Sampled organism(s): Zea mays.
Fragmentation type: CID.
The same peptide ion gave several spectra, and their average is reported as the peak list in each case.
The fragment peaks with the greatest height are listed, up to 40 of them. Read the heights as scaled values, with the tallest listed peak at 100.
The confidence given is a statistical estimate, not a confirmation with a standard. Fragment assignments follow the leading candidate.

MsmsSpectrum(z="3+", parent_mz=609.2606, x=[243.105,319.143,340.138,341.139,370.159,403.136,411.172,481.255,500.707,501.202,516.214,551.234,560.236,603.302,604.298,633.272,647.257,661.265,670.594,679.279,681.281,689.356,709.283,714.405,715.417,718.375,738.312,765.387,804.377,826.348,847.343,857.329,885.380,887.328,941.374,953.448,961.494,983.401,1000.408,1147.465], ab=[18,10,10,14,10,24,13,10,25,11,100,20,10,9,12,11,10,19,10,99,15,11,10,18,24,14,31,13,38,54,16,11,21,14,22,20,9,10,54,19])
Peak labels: 243.105 = y2; 340.138 = y5^2+; 403.136 = y3; 411.172 = b3; 500.707 = b8^2+; 501.202 = b8^2+ 13C; 516.214 = y4; 661.265 = y5-H2O; 679.279 = y5; 738.312 = b6; 826.348 = y6; 885.380 = b7; 941.374 = y7; 1000.408 = b8; 1147.465 = b9
Assignment: IC[Carbamidomethyl]HPTEFDFYLC[Carbamidomethyl]SH
P(correct): 99%
Mods: carbamidomethylation on C2 and carbamidomethylation on C12
Formula: C82H112N20O24S2
Bonds covered: 8 of 13